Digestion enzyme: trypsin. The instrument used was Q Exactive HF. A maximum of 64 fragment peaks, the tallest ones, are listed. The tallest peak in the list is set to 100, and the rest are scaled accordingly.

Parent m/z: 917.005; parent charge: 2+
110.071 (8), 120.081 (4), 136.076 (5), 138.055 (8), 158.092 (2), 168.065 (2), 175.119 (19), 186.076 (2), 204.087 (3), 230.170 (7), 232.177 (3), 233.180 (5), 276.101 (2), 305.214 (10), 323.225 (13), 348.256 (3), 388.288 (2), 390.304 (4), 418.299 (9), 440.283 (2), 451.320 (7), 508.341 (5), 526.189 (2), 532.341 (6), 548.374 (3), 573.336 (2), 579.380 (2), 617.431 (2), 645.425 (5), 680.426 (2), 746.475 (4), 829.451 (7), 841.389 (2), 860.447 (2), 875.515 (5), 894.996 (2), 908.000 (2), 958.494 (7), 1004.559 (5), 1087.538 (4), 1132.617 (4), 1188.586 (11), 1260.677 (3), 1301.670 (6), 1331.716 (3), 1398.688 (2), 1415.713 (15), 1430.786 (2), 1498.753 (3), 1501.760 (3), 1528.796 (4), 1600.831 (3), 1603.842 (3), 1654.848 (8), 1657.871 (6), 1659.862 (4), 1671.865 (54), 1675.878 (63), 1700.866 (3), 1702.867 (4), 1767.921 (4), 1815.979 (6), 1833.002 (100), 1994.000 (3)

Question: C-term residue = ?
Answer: That is arginine (R).

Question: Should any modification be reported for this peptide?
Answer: Yes, specifically a TMTpro tag on the N-terminus and deamidation on N12.

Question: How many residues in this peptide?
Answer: It contains 13 residues.

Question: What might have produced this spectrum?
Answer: [TMTpro]-LNITEEQQAVLN[Deamidated]R 98%

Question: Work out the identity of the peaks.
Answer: 158.092 -> y1-NH3, 175.119 -> y1, 305.214 -> tag ion, 390.304 -> a1, 418.299 -> b1, 532.341 -> b2, 573.336 -> y5, 617.431 -> a3, 645.425 -> b3, 746.475 -> b4, 829.451 -> y7, 875.515 -> b5, 908.000 -> parent-H2O++, 958.494 -> y8, 1004.559 -> b6, 1087.538 -> y9, 1132.617 -> b7, 1188.586 -> y10, 1260.677 -> b8, 1301.670 -> y11, 1331.716 -> b9, 1398.688 -> y12-NH3, 1415.713 -> y12, 1430.786 -> b10, 1833.002 -> parent

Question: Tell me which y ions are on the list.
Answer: y1, y5, y7, y8, y9, y10, y11 and y12.

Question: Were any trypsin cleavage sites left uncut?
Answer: No missed sites.

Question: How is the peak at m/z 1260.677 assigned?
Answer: m/z 1260.677: b8, the first 8 residues (LNITEEQQ), charge 1+.

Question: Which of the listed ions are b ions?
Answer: b1, b2, b3, b4, b5, b6, b7, b8, b9 and b10.